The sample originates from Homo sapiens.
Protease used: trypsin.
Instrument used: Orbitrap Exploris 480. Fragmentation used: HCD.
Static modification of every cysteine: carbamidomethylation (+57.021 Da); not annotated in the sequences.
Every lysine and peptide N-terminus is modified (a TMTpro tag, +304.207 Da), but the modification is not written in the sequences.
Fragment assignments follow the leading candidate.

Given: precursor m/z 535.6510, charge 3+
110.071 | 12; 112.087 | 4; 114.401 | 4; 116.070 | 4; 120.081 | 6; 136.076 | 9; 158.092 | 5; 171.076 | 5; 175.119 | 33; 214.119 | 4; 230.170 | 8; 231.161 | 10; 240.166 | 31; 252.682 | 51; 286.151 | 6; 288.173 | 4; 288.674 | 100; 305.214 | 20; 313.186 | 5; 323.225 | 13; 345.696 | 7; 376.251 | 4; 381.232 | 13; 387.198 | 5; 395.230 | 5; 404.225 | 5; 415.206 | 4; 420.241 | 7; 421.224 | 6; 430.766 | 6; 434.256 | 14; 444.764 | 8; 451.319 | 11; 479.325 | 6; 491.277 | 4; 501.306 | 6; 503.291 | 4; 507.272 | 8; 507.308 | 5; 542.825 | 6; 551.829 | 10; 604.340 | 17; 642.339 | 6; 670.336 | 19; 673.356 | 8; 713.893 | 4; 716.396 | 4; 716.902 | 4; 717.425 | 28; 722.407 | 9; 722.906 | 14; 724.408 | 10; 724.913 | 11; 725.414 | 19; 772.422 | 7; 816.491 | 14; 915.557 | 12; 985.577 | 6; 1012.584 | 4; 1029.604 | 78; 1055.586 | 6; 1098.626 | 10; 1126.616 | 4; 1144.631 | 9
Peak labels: 175.119 -> y1 +R, 404.225 -> y3 +TQ, 503.291 -> y4 +V, 604.340 -> y5 +T, 717.425 -> y6 +I, 816.491 -> y7 +V, 915.557 -> y8 +V, 1029.604 -> y9 +N, 1144.631 -> y10 +N[+0.9840], 231.161 -> b1++ +R, 288.674 -> b2++ +N[+0.9840], 345.696 -> b3++ +N, 395.230 -> b4++ +V, 444.764 -> b5++ +V, 501.306 -> b6++ +I, 551.829 -> b7++ +T, 158.092 -> y1-NH3, 286.151 -> y2-NH3, 387.198 -> y3-NH3, 1012.584 -> y9-NH3, 1126.616 -> y10-H2O, 673.356 -> b3-NH3, 772.422 -> b4-NH3, 542.825 -> b7-H2O++, 214.119 -> internal NV, 313.186 -> internal NVV, 112.087 -> imm R-NH3, 305.214 -> tag ion
Best match: RN[+0.9840]NVVITVTQR (prob. 98%)
Modified residues: deamidation on N2; Formula: C62[13C]7H122N20[15N]2O21; Matched intensity: 54%; Bond coverage: 9 of 10; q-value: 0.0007; From protein: CD109 antigen (CD109, Q6YHK3); Taxon: Homo sapiens; Precursor neutral mass: 1603.931 Da; Order not fixed by the main ion series: T9-Q10